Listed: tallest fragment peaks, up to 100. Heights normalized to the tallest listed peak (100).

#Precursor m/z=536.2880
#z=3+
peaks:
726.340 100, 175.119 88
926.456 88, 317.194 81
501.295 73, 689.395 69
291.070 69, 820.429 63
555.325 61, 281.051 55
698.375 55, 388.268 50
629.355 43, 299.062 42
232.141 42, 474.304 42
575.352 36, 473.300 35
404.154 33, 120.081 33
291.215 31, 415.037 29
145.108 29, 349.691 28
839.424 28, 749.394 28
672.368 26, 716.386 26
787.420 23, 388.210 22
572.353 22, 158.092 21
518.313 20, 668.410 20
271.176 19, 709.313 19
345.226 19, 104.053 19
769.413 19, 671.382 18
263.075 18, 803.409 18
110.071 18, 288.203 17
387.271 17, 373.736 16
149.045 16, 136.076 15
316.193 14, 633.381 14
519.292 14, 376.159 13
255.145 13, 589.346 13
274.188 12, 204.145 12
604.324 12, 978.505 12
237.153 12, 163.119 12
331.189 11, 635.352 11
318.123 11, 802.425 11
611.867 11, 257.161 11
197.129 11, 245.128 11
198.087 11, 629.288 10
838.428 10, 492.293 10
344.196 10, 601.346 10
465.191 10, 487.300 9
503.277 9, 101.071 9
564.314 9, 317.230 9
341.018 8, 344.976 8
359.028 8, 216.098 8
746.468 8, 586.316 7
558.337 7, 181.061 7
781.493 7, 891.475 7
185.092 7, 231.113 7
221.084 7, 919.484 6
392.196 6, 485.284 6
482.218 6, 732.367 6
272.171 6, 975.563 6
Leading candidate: [+144.1021]-WGIQSAMNTSIVR
ID confidence: very high, 99%
Mods: an iTRAQ 4-plex tag on the N-terminus
Elemental formula: C67[13C]3H115N20[15N]O20S
Intensity explained: 36%
Backbone bonds with an ion: 12 of 12
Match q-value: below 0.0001
Protein: DnaJ homolog subfamily C member 11 (Dnajc11, Q5U458)
Precursor neutral mass: 1605.842 Da
Order not shown by the fragments: none
Assigned peaks:
| m/z | ion |
|---|---|
| 175.119 | y1 |
| 274.188 | y2 |
| 387.271 | y3 |
| 474.304 | y4 |
| 575.352 | y5 |
| 689.395 | y6 |
| 820.429 | y7 |
| 891.475 | y8 |
| 978.505 | y9 |
| 331.189 | b1 |
| 388.210 | b2 |
| 501.295 | b3 |
| 629.355 | b4 |
| 716.386 | b5 |
| 787.420 | b6 |
| 158.092 | y1-NH3 |
| 257.161 | y2-NH3 |
| 671.382 | y6-H2O |
| 672.368 | y6-NH3 |
| 802.425 | y7-H2O |
| 803.409 | y7-NH3 |
| 698.375 | b5-H2O |
| 769.413 | b6-H2O |
| 473.300 | a3 |
| 101.071 | imm(Q) |
| 104.053 | imm(M) |
| 145.108 | intact tag |

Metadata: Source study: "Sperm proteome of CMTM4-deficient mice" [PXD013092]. This one is from Mus musculus. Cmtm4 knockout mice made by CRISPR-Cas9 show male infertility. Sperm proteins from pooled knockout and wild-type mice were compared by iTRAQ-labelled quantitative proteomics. The sample: material: sperm; itraq mix: Cmtm4 knockout and wild type. Protease: trypsin. The mass spectrometer was Q Exactive.